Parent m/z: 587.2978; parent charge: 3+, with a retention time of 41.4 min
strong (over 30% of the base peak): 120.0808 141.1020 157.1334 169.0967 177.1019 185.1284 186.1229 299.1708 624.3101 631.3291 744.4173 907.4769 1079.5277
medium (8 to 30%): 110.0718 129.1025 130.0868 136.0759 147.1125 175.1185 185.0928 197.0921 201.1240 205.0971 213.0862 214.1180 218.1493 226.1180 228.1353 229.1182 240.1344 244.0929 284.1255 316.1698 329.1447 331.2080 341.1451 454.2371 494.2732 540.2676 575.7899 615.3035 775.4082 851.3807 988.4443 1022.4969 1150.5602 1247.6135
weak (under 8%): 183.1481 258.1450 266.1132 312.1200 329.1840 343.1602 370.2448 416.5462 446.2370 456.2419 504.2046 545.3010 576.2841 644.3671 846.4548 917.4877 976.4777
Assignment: ALNVDPAGN[Deamidated]YIHYGVR [very strong, 99%]
Modified residues: deamidation on N9; Chemical formula: C79H118N22O24; Explained intensity: 72%; Backbone bonds with an ion: 12 of 15; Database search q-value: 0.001
Assigned peaks:
157.1334 → a2
907.4769 → y7
1079.5277 → y9
186.1229 → int NV-CO
185.1284 → b2
299.1708 → b3
631.3291 → y5
624.3101 → y11^2+
141.1020 → int PA-CO
169.0967 → int PA
744.4173 → y6
214.1180 → int NV
494.2732 → y4
341.1451 → int DPAG
1022.4969 → y8
1150.5602 → y10
175.1185 → y1
540.2676 → y9^2+
575.7899 → y10^2+
185.0928 → int DP-CO
331.2080 → y3
213.0862 → int DP
226.1180 → int PAG
329.1447 → int NVD
228.1353 → int LN
244.0929 → int AGN[Deamidated]
1247.6135 → y11
284.1255 → int DPA
110.0718 → immonium H
136.0759 → immonium Y
316.1698 → y5^2+
454.2371 → y7^2+
504.2046 → int PAGN[Deamidated]Y

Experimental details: Enzyme used for proteolysis: trypsin. The instrument was Q Exactive, and the fragmentation method was HCD.